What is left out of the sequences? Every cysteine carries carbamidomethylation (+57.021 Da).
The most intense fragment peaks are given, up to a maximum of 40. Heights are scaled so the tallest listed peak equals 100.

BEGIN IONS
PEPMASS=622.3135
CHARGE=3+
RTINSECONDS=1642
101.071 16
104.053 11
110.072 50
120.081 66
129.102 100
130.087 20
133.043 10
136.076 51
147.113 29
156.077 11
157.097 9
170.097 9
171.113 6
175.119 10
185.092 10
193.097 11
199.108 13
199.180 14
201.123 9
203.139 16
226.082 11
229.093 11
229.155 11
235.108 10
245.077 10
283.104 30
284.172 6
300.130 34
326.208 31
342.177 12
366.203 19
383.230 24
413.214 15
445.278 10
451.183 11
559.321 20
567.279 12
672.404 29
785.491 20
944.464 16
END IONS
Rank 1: ENGCFQSSGLLLNNAIK (90%)
Modified residues: only the fixed ones | Bonds covered: 5 of 16 | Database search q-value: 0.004 | Protein's organism: Equus caballus | Observed mass: 1863.919 Da | Residues whose order the peaks leave open: E1-L10, N14-I16
Peak assignments: 101.071: immonium Q; 120.081: immonium F; 129.102: y1-H2O; 130.087: y1-NH3; 133.043: immonium C(cam); 147.113: y1; 226.082: b2-H2O; 283.104: b3-H2O; 300.130: int. NNA; 342.177: int. LNN; 413.214: int. LNNA; 445.278: y4; 559.321: y5; 672.404: y6; 785.491: y7

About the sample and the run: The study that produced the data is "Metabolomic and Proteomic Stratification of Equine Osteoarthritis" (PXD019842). Sample species: Equus caballus. Digestion: trypsin. Measured on Q Exactive.